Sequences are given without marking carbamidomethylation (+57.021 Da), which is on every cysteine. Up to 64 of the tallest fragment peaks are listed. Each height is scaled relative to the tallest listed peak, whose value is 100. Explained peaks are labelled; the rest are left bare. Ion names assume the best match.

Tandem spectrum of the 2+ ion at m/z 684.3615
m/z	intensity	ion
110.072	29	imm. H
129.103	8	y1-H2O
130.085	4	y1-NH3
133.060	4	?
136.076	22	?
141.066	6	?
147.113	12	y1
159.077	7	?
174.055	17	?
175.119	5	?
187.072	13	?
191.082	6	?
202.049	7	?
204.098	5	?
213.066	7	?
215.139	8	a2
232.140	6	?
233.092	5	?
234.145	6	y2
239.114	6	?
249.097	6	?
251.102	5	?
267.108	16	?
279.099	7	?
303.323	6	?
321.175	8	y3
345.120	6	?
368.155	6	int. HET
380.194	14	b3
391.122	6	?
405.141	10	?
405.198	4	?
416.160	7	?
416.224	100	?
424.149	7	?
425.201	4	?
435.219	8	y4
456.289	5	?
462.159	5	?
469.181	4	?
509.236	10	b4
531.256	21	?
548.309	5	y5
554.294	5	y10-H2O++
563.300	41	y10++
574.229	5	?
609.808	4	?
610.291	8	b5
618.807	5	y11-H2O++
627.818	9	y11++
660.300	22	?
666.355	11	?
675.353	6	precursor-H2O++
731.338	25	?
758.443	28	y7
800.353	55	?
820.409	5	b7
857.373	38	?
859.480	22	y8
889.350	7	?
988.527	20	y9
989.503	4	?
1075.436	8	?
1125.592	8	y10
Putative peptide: IEHETPLLNSSK [99%]
Modified residues: none
Molecular formula: C59H98N16O21
Theoretical neutral mass: 1366.7092 Da
Error: -0.6 ppm
Share of listed intensity explained: 35%
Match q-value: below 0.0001
Neutral mass: 1366.708 Da
Order taken from the database: P6-L7

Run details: Digestion was done with trypsin. Which fragmentation method? HCD.